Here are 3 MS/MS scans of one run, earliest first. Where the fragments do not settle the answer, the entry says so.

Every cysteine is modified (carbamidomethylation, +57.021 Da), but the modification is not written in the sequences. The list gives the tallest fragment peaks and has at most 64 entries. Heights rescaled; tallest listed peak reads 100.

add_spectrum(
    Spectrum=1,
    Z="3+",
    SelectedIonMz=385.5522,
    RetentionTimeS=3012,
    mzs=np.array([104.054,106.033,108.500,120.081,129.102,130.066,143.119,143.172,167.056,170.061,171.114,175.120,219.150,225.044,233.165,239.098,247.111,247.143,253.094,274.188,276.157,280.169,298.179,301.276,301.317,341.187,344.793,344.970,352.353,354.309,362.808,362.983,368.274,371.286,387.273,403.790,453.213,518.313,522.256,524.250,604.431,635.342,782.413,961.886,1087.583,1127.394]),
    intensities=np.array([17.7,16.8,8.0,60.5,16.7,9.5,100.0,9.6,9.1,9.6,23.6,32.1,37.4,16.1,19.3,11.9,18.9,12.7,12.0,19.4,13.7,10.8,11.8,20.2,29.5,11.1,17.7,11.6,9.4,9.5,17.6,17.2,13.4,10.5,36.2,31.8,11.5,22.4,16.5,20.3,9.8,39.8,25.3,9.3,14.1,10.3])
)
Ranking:
1. SLHDAIMIVR | probable
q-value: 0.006; Organism: Homo sapiens; Residues whose order the peaks leave open: S1-D4
What each peak is: 387.273 = y3, 175.120 = y1, 518.313 = y4, 524.250 = b5, 274.188 = y2, 104.054 = imm(M), 453.213 = b4

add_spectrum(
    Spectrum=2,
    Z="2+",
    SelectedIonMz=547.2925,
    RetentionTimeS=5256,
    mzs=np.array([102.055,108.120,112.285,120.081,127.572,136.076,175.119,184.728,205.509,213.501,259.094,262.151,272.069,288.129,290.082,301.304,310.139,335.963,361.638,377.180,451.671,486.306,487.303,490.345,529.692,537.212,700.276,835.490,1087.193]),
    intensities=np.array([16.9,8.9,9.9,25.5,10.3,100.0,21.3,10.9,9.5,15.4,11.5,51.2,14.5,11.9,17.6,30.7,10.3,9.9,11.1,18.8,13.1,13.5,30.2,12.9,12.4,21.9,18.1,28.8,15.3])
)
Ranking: none found

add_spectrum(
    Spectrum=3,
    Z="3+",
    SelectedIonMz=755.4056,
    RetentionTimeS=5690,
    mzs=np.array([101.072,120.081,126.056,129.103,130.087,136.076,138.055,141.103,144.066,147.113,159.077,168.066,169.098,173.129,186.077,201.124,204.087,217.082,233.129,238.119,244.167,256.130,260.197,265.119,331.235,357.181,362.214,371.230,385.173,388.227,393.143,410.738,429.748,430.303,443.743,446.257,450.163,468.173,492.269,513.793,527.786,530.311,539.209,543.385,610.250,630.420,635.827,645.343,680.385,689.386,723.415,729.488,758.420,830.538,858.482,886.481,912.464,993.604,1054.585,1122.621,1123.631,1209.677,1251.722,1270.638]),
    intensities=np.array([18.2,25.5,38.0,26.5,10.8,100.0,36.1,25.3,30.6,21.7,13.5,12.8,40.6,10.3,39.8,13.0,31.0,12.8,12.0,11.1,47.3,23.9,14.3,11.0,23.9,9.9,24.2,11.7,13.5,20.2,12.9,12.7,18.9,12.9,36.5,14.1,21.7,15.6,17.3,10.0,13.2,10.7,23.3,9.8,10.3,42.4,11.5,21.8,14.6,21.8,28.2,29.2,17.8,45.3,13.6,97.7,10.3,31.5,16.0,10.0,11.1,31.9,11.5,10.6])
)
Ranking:
1. [-17.0265]-QDPSGAAFQKPVGADVSLGLVPK | probable
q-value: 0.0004; Organism: Homo sapiens; Residues whose order the peaks leave open: Q1-G5, F8-K10, P11-V21
What each peak is: 244.167 = y2, 129.103 = y1-H2O, 120.081 = imm(F), 539.209 = b6, 450.163 = b5-H2O, 147.113 = y1, 101.072 = imm(Q), 468.173 = b5, 393.143 = b4-H2O, 1251.722 = y13, 130.087 = y1-NH3, 610.250 = b7

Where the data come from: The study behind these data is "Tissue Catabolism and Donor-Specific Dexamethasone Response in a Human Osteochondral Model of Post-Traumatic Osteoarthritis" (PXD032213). Sample from Homo sapiens. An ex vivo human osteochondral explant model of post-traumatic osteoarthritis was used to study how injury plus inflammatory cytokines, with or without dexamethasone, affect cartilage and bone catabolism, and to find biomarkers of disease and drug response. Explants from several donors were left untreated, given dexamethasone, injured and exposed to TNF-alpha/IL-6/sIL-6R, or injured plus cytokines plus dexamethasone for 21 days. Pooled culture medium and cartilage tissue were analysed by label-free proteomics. Pooled culture medium (50 µL) and cartilage tissue digested with trypsin; nanoLC (EASY-nLC 1000, PepMap C18 25 cm) coupled to Q Exactive HF-X, DDA, label-free top-3 peptide quantification in Proteome Discoverer. Protease: trypsin. Fragmentation was carried out by HCD, with Q Exactive HF-X as the instrument.